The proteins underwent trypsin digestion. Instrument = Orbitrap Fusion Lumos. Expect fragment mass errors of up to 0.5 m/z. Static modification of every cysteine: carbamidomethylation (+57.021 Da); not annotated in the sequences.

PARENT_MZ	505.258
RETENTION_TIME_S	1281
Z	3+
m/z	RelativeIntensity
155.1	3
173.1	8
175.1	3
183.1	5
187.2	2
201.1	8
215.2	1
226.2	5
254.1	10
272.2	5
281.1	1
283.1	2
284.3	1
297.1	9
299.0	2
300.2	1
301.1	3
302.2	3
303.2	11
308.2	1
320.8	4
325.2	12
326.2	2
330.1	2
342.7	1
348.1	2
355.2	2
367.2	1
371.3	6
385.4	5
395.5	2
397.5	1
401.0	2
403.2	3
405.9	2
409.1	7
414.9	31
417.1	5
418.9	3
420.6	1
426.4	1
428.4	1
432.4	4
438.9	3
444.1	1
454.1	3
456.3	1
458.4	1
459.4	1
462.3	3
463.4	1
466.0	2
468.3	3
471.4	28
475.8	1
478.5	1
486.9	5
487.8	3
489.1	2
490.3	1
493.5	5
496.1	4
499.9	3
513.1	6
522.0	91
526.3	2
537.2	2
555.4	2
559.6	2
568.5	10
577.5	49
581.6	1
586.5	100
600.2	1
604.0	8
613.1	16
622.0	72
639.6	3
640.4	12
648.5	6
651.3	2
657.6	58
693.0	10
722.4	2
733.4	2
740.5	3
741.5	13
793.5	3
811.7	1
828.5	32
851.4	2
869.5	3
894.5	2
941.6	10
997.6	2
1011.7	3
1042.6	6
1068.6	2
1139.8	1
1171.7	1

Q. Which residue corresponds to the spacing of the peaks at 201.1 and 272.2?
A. The spacing comes out at 71.1. That corresponds to alanine (A), residue mass 71.0.

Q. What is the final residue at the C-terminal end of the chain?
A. Arginine (R).

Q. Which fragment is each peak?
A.
* 586.5 = y_10 2+
* 522.0 = y_9 2+
* 622.0 = y_11 2+
* 657.6 = y_12 2+
* 577.5 = y_10-H2O 2+
* 828.5 = y_7
* 414.9 = y_7 2+
* 471.4 = y_8 2+
* 613.1 = y_11-H2O 2+
* 741.5 = y_6
* 640.4 = y_5
* 325.2 = b_4-H2O
* 303.2 = y_2
* 254.1 = b_3-H2O
* 941.6 = y_8
* 693.0 = y_13 2+
* 201.1 = b_2
* 173.1 = a_2
* 371.3 = y_6 2+
* 1042.6 = y_9
* 183.1 = b_2-H2O
* 272.2 = b_3
* 320.8 = y_5 2+
* 432.4 = y_3
* 175.1 = y_1
* 1171.7 = y_10

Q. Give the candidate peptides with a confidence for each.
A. EAAAETLSTHAEKR
Confidence in the match: very strong

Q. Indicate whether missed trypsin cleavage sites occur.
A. 1, after K13.

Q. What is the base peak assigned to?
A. m/z 586.5 is labelled y_10 2+, which refers to the last 10 residues (ETLSTHAEKR), charge 2+.

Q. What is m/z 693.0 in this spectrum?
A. m/z 693.0 is due to y_13 2+, that is, the last 13 residues (AAAETLSTHAEKR), charge 2+.

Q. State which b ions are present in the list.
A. b2 and b3.